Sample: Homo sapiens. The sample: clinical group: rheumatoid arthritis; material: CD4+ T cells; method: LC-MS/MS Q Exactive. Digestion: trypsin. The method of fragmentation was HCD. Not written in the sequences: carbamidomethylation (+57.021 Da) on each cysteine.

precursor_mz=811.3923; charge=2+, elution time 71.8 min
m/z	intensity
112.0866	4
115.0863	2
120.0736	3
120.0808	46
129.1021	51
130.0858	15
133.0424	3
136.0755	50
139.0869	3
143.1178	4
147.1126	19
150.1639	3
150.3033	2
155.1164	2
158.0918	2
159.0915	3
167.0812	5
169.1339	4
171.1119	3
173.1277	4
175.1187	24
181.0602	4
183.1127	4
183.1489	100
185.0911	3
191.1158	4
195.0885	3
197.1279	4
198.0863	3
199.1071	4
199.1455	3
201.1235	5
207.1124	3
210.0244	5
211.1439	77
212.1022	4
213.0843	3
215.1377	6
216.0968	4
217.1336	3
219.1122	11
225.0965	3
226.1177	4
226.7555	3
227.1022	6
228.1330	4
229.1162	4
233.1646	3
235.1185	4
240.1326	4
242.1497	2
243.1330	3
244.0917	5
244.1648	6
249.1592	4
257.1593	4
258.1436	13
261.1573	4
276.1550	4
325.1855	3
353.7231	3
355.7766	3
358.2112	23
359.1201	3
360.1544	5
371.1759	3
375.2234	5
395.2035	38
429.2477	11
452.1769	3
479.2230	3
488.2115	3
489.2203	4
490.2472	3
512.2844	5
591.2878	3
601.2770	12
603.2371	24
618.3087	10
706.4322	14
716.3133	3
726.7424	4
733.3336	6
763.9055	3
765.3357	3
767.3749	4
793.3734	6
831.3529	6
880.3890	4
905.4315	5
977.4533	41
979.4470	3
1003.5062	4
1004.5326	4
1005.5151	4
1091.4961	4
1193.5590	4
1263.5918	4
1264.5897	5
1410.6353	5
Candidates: {"PLFATNPFDQDVEK as its M+1 isotope": 0.90}
PTMs: none; Chemical formula: C74H109N17O24; Intensity explained: 62%; Backbone bonds with an ion: 12 of 13; Protein match: Signal transducing adapter molecule 1 (STAM, Q92783); Taxon: Homo sapiens; Neutral mass: 1620.770 Da (M+1 peak)
Peaks accounted for:
* 183.1489 = a2
* 211.1439 = b2
* 129.1021 = y1-H2O
* 120.0808 = immonium F
* 977.4533 = y8
* 603.2371 = int(PFDQD)
* 358.2112 = b3
* 147.1126 = y1
* 130.0858 = y1-NH3
* 258.1436 = y2-H2O
* 601.2770 = y5-NH3
* 219.1122 = int(FA)
* 429.2477 = b4
* 618.3087 = y5
* 733.3336 = y6
* 201.1235 = int(VE-CO)
* 1264.5897 = y11 isotope
* 512.2844 = b5-H2O
* 244.0917 = int(DQ)
* 360.1544 = int(PFD)
* 1410.6353 = y12
* 375.2234 = y3
* 276.1550 = y2
* 216.0968 = int(TN)
* 229.1162 = int(VE)
* 261.1573 = int(LF)
* 1263.5918 = y11
* 212.1022 = int(NP)
* 191.1158 = int(FA-CO)
* 880.3890 = y7
* 1091.4961 = y9
* 490.2472 = y4
* 198.0863 = int(TN-H2O)
* 233.1646 = int(LF-CO)
* 488.2115 = int(PFDQ)
* 359.1201 = int(DQD)
* 716.3133 = y6-NH3